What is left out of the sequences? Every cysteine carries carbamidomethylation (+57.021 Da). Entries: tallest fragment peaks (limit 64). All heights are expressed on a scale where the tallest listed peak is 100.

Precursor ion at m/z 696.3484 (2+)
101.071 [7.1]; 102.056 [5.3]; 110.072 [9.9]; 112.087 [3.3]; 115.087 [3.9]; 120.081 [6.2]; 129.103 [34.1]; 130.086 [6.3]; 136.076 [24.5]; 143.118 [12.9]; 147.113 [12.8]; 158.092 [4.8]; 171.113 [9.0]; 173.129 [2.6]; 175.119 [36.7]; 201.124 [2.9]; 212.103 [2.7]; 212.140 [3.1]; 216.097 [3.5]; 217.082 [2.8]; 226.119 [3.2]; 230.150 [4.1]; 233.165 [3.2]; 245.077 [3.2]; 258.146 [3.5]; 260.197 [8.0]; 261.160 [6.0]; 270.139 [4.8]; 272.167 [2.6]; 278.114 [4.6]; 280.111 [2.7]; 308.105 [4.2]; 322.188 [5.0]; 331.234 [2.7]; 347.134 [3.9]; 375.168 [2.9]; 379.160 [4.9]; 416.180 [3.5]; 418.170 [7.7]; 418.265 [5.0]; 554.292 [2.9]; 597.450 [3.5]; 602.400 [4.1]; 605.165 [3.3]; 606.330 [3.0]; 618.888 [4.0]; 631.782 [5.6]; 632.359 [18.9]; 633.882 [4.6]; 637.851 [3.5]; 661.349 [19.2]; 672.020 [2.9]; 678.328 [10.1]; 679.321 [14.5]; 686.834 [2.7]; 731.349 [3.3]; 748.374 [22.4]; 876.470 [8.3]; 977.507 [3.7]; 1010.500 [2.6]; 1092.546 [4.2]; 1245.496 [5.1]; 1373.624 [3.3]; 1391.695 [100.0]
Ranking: {"GLEDTKSPQFNR": "secure, 98%"}
Elemental formula: C59H94N18O21
Calculated monoisotopic mass: 1390.6841 Da
Mass error: -1.3 ppm
Matched intensity: 45%
Order not fixed by the main ion series: G1-L2, D4-T5, P8-N11
Matched peaks: 1391.70 -> p, 175.12 -> y1, 748.37 -> y6, 661.35 -> y5, 143.12 -> a2, 171.11 -> b2, 876.47 -> y7, 101.07 -> imm. Q, 120.08 -> imm. F, 102.06 -> imm. E, 158.09 -> y1-NH3, 1092.55 -> y9, 112.09 -> imm. R-NH3

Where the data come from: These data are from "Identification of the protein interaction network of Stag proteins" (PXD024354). Organism of origin: Homo sapiens. Sample conditions: strain: HCT116 RAD21-mAID-mClover OsTIR1; material: chromatin-bound protein immunoprecipitate. The proteins were cleaved with trypsin. Which instrument? Q Exactive. These are deconvoluted peaks, so an ion of higher charge, the precursor included, can appear at its 1+ m/z.